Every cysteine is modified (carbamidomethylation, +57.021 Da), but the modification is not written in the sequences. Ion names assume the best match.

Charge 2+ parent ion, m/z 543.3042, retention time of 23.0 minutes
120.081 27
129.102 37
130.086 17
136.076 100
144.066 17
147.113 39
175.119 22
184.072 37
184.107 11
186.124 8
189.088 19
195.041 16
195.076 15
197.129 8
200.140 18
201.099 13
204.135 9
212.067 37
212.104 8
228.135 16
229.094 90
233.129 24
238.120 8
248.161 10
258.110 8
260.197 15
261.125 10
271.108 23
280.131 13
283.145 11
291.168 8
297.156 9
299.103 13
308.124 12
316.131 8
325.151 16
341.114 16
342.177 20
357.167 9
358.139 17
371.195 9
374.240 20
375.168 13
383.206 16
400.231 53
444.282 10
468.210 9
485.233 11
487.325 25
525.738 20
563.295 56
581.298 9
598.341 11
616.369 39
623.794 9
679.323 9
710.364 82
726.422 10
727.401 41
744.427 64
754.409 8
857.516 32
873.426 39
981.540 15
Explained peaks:
147.113 y1
260.197 y2
374.240 y3
487.325 y4
616.369 y5
744.427 y6
857.516 y7
229.094 b2
342.177 b3
129.102 y1-18
130.086 y1-17
726.422 y6-18
727.401 y6-17
212.067 b2-17
325.151 b3-17
201.099 a2
371.195 IQE internal
485.233 NIQE internal
Best hit: NNIQELNIK (99%)
PTMs: none | Elemental formula: C46H80N14O16 | Calculated mass: 1084.5877 Da | Share of listed intensity explained: 38% | Bond coverage: 7 of 8

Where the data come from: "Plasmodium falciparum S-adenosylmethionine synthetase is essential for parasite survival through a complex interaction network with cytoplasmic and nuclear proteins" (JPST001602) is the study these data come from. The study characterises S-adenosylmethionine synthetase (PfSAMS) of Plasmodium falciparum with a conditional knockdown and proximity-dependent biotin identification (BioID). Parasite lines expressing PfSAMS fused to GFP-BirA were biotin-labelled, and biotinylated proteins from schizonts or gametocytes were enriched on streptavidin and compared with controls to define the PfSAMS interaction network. Conditions of this sample: organism: Plasmodium falciparum; strain: NF54; extract: streptavidin pull-down of biotinylated proteins; method: nanoLC-MS/MS Orbitrap Exploris 480 DDA positive mode. Enzyme used for proteolysis: trypsin. Fragmentation method: HCD.